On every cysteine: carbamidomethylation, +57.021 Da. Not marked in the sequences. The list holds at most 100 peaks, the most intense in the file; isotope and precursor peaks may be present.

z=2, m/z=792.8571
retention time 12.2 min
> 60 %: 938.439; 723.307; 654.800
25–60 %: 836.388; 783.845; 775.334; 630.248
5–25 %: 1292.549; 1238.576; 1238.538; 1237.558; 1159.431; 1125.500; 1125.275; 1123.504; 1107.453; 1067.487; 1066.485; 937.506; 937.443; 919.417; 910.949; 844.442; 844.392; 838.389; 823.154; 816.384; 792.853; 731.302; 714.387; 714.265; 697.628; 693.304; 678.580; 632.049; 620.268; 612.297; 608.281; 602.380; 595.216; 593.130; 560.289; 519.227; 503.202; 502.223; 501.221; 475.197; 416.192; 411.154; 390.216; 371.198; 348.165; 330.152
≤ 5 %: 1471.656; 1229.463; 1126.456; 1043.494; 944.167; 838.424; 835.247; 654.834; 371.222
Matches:
- EFANGETLDSMSQR (secure, 99%)
PTMs: none
Molecular formula: C64H101N19O26S
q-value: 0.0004
Observed mass: 1583.700 Da
Peak assignments: [(330.152, "b3-H2O"), (390.216, "y3"), (519.227, "b5"), (608.281, "y5"), (630.248, "b6-H2O"), (654.800, "y12^2+"), (723.307, "y6"), (731.302, "b7-H2O"), (783.845, "precursor-H2O^2+"), (792.853, "precursor^2+"), (836.388, "y7"), (844.392, "b8-H2O"), (919.417, "y8-H2O"), (937.443, "y8"), (1066.485, "y9"), (1123.504, "y10"), (1237.558, "y11")]

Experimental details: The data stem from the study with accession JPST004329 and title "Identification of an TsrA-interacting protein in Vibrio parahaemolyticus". TsrA-His6 immobilised on Ni-NTA beads and incubated with V. parahaemolyticus lysate; bound proteins separated by SDS-PAGE, Coomassie stained, ~17 kDa band excised for LC-MS/MS protein identification. The sample: organism: Vibrio parahaemolyticus; strain: RIMD2210633. Enzyme used for proteolysis: trypsin.